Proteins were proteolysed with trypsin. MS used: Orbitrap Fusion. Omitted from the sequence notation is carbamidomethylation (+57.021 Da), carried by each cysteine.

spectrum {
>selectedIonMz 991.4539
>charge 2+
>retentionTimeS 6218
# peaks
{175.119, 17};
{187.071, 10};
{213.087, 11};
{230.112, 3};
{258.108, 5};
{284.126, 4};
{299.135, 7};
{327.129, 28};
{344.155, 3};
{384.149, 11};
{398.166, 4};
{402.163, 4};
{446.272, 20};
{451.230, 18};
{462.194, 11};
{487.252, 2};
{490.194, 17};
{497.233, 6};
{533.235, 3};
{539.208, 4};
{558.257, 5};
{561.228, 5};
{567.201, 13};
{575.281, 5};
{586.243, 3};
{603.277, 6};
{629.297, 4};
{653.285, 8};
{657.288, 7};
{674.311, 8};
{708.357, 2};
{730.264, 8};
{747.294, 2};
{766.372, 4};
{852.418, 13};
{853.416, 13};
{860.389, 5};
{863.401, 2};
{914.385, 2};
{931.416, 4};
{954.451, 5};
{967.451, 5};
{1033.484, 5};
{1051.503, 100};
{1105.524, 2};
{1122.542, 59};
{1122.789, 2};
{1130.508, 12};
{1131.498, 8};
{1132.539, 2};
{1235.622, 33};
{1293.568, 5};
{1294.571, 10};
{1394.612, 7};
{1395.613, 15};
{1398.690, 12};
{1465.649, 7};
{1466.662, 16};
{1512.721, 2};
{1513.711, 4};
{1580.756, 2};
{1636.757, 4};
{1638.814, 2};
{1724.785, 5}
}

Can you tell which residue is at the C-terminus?
Arginine, i.e. R.

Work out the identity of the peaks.
y1 = 175.119; y3 = 451.230; y5 = 653.285; y6 = 766.372; y8 = 954.451; y9 = 1051.503; y10 = 1122.542; y11 = 1235.622; y12 = 1398.690; y13 = 1512.721; b2 = 187.071; b3 = 258.108; b7 = 747.294; b9 = 931.416; y9-H2O = 1033.484; y10-NH3 = 1105.524; b6-NH3 = 567.201; b7-NH3 = 730.264; b9-NH3 = 914.385; a3 = 230.112; int PD = 213.087; int APD = 284.126; int PDN = 327.129; int APDN = 398.166; int PDNY = 490.194; int PDNYL = 603.277; int PDNYLA = 674.311

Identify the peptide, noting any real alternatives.
1. GEAPDNYLAPTSLSDFER: very likely, 90%

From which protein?
Nucleotidyltransferase/CBS/cyclic nucleotide-binding domain protein (SPO1809, Q5LSF9, Ruegeria pomeroyi), residues 565 to 582.

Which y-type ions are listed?
y1, y3, y5, y6, y8, y9, y10, y11, y12 and y13.

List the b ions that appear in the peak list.
b2, b3, b7 and b9.

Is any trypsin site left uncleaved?
Count: 0.